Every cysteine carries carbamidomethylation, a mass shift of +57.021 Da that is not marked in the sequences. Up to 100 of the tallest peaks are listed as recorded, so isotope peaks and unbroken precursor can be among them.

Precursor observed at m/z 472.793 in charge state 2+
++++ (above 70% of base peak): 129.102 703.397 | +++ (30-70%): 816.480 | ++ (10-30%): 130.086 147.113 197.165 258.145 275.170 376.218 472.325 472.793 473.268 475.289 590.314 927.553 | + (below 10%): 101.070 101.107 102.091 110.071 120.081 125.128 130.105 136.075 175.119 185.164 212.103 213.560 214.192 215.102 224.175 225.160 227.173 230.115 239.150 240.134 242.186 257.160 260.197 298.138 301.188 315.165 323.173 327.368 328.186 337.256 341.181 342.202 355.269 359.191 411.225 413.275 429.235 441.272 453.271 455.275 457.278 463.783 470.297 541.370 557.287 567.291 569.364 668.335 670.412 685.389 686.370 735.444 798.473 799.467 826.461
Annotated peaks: 129.102 (y1-H2O); 703.397 (y6); 816.480 (y7); 590.314 (y5); 376.218 (y3); 472.793 (p 2+); 147.113 (y1); 475.289 (y4); 275.170 (y2); 258.145 (y2-NH3); 130.086 (y1-NH3); 257.160 (y2-H2O); 342.202 (internal LLD); 225.160 (b2-NH3); 230.115 (internal TQ); 101.107 (a1); 569.364 (b5); 470.297 (b4); 242.186 (b2); 101.070 (Imm-Q); 224.175 (b2-H2O); 429.235 (internal LDVT); 453.271 (b4-NH3); 798.473 (b7); 214.192 (a2); 130.105 (y1-H2O iso1); 328.186 (internal LDV); 215.102 (internal DV); 686.370 (y6-NH3); 670.412 (b6); 457.278 (y4-H2O); 337.256 (b3-H2O); 541.370 (a5); 355.269 (b3); 441.272 (internal LLDV); 359.191 (y3-NH3); 463.783 (p-H2O 2+); 685.389 (y6-H2O); 212.103 (internal TQ-H2O); 227.173 (internal LL)
Top hit: KLLDVTQK
Match probability: 99%
Competing matches: nothing close
Bonds covered: 7 of 7
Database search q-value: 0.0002
Neutral mass: 943.571 Da
Order not shown by the fragments: none

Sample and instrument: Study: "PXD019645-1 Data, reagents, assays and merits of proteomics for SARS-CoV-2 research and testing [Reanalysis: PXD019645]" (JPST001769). Peptides were generated by digestion with trypsin. The instrument used was Orbitrap Fusion Lumos.